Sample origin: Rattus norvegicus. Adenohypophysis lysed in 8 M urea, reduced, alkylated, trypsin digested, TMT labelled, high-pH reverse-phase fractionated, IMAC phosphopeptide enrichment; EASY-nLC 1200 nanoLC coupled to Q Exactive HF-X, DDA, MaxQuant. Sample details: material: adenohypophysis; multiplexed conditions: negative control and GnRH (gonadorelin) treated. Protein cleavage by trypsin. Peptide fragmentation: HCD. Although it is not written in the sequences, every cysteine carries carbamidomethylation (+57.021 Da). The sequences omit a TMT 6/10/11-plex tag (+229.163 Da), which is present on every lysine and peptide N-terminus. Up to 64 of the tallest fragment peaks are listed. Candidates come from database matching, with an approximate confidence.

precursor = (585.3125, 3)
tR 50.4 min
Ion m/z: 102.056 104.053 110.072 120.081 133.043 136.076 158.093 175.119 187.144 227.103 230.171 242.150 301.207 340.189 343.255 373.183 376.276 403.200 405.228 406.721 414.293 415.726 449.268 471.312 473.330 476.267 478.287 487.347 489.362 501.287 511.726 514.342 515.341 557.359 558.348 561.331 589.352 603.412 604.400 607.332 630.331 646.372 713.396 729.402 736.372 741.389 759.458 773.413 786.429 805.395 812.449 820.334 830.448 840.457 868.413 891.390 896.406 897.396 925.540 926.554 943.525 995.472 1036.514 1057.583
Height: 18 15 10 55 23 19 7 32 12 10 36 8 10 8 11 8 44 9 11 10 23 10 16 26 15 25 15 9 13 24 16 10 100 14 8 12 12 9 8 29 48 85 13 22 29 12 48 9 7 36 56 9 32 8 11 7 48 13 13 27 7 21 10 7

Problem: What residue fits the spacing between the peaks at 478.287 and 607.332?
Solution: Gap: 129.045 | Match: glutamate (E) | Residue mass: 129.043

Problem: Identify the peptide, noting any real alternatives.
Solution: TFEECVLGLAMVR (high)

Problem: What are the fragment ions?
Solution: 102.06 = immonium E, 104.05 = immonium M, 120.08 = immonium F, 133.04 = immonium C(cam), 158.09 = y1-NH3, 175.12 = y1, 230.17 = cleaved tag, 242.15 = int GLA, 405.23 = y3, 476.27 = y4, 478.29 = b2, 589.35 = y5, 607.33 = b3, 646.37 = y6, 736.37 = b4, 759.46 = y7, 868.41 = a5, 896.41 = b5, 995.47 = b6